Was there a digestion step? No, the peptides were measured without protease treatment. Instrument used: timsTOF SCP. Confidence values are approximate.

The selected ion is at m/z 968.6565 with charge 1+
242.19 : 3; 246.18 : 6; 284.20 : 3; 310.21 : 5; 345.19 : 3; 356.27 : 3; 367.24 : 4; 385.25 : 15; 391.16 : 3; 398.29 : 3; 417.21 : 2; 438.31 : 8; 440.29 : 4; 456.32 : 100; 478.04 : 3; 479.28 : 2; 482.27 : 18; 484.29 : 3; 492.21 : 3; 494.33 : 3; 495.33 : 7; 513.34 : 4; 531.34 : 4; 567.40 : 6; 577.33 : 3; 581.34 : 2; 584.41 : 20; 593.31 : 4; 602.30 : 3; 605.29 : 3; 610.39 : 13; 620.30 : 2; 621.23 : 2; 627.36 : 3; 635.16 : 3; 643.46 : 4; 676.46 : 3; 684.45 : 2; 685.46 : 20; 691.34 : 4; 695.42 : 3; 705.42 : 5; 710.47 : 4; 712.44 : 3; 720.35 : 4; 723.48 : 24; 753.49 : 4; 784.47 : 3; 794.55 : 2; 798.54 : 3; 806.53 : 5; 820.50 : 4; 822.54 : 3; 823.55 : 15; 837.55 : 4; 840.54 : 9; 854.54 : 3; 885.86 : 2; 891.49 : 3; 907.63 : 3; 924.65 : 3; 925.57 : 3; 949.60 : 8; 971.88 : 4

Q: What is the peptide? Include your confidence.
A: GLLTKPIVK
Reliability: near certain
Next best: n/a

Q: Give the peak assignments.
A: 246.18 (y2); 284.20 (b3); 310.21 (int PIV); 367.24 (b4-H2O); 385.25 (b4); 438.31 (y4-H2O); 440.29 (int LTKP); 456.32 (y4); 513.34 (b5); 584.41 (y5); 685.46 (y6); 723.48 (b7); 794.55 (a8); 798.54 (y7); 822.54 (b8)

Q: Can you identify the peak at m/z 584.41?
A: The peak at m/z 584.41 comes from y5, that is, the last 5 residues (KPIVK), charge 1+.